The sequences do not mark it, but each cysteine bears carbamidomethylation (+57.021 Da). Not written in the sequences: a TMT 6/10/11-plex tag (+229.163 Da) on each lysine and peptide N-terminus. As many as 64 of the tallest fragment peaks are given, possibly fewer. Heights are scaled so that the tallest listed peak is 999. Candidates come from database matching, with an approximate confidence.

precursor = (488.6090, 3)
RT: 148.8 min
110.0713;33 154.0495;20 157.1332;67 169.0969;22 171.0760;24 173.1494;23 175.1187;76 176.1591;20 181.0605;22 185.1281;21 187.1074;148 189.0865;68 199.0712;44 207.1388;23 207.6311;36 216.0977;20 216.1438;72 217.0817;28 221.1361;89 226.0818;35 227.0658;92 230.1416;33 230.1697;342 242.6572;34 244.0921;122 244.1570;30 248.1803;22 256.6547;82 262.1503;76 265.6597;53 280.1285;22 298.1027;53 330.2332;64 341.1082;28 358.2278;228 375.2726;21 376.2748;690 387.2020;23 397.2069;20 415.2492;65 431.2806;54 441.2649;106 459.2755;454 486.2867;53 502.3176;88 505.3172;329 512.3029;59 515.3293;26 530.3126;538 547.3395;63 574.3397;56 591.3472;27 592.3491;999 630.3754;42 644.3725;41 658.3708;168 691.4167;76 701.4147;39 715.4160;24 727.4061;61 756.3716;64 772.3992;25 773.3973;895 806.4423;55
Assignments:
376.2748	y1 +K
505.3172	y2 +E
592.3491	y3 +S
691.4167	y4 +V
806.4423	y5 +D
358.2278	b1 +Q
459.2755	b2 +T
530.3126	b3 +A
658.3708	b4 +Q
773.3973	b5 +D
244.1570	y2-H2O++
574.3397	y3-H2O
441.2649	b2-H2O
512.3029	b3-H2O
756.3716	b5-NH3
330.2332	a1
431.2806	a2
502.3176	a3
630.3754	a4
169.0969	int VS-H2O
187.1074	int VS
189.0865	int SE-CO
199.0712	int SE-H2O
216.0977	int QD-CO
217.0817	int SE
244.0921	int QD
230.1697	intact tag
Peptide candidates:
#1 QTAQDVSEK	very high, 99%
Modified residues: only the fixed ones
Calculated monoisotopic mass: 1462.8033 Da
Explained intensity: 79%
Cleavages seen: 8 of 8
Order not fixed by the main ion series: none

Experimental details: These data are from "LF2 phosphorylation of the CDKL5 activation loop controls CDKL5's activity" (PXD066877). Sample: Chlamydomonas reinhardtii. Sample details: method: TMT 6-plex, Q Exactive Plus. Digestion: trypsin. Fragmentation used: HCD.